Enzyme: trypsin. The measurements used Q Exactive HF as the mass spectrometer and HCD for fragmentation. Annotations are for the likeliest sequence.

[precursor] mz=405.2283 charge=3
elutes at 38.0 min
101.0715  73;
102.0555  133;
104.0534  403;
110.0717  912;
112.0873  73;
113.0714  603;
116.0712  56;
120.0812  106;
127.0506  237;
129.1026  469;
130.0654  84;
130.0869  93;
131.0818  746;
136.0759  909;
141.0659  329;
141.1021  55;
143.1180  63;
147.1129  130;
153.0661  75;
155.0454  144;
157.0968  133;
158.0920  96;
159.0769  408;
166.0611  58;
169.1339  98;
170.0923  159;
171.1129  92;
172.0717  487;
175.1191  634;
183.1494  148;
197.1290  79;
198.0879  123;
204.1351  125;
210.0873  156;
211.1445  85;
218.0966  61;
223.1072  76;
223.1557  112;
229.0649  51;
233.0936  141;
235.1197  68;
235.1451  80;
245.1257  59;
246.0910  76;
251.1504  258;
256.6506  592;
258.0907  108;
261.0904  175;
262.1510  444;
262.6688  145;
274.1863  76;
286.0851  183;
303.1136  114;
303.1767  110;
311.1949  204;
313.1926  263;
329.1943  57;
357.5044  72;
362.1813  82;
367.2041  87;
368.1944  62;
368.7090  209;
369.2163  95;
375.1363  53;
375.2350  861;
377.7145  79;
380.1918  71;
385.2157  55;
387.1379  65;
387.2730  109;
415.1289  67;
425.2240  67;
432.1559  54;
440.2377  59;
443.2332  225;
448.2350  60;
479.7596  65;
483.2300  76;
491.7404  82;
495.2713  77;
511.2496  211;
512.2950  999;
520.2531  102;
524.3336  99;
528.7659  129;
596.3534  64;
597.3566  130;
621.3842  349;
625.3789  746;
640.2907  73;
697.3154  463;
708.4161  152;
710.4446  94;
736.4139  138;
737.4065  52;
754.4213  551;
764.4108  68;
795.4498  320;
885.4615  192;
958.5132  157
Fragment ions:
175.1191 y1 +R
274.1863 y2 +V
387.2730 y3 +L
524.3336 y4 +H
262.6688 y4(2+)
621.3842 y5 +P
311.1949 y5(2+)
708.4161 y6 +S
795.4498 y7 +S
958.5132 y8 +Y
479.7596 y8(2+)
157.0968 b2 +VG
158.0920 y1-NH3
129.1026 a2
110.0717 imm. H
112.0873 imm. R-NH3
136.0759 imm. Y
Assignment: VGVYSSPHLVR (confidence 0.99)
Mods: none
Molecular formula: C55H88N16O15
Error: +1.3 ppm
Bonds covered: 9 of 10
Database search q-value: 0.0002
Neutral mass: 1212.663 Da
Residues the ladder does not order: V1-G2